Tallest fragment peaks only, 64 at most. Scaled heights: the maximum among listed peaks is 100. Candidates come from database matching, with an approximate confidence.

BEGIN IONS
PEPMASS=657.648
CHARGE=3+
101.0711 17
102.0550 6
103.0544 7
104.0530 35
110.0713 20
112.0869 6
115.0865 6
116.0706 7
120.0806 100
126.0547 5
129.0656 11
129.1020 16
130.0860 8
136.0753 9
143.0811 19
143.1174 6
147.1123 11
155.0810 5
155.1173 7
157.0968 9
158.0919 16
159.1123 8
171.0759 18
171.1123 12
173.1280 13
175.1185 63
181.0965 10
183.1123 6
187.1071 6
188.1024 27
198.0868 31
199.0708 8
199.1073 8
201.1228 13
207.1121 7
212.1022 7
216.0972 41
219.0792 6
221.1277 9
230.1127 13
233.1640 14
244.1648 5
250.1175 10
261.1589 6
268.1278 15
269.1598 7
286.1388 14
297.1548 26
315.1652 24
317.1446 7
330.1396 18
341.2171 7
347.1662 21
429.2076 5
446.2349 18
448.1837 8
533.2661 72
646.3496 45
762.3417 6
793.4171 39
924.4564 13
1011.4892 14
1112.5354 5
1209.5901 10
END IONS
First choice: NTVMTQSPTSMFISVGDR (very high, 99%)
Chemical formula: C82H135N23O29S2; Explained intensity: 82%; From protein: Ig-like domain-containing protein (AABR07060872.1, A0A8I6AAY0); Position in protein: 1-18; Organism: Rattus norvegicus
Ions assigned: 101.0711 (Q immonium), 104.0530 (M immonium), 112.0869 (R-NH3 immonium), 120.0806 (F immonium), 129.1020 (internal VG-CO), 157.0968 (internal VG), 158.0919 (y1-NH3), 159.1123 (internal SV-CO), 171.1123 (internal PT-CO), 173.1280 (internal TV-CO), 175.1185 (y1), 181.0965 (internal PT-H2O), 183.1123 (internal TV-H2O), 187.1071 (internal SV), 188.1024 (a2), 198.0868 (b2-H2O), 199.0708 (b2-NH3), 199.1073 (internal PT), 201.1228 (internal TV), 212.1022 (internal TQ-H2O), 216.0972 (b2), 219.0792 (internal SM), 230.1127 (internal TQ), 233.1640 (internal FI-CO), 261.1589 (internal FI), 268.1278 (internal SPT-H2O), 286.1388 (internal SPT), 297.1548 (b3-H2O), 315.1652 (b3), 317.1446 (internal TQS), 330.1396 (y3-NH3), 347.1662 (y3), 429.2076 (y4-NH3), 446.2349 (y4), 448.1837 (internal MTQS), 533.2661 (y5), 646.3496 (y6), 762.3417 (b7), 793.4171 (y7), 924.4564 (y8), 1011.4892 (y9), 1112.5354 (y10), 1209.5901 (y11)

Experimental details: Source species: Rattus norvegicus. Conditions of this sample: method: nanoLC-MS/MS, data-dependent acquisition, label-free. The peptides come from proteins digested with trypsin.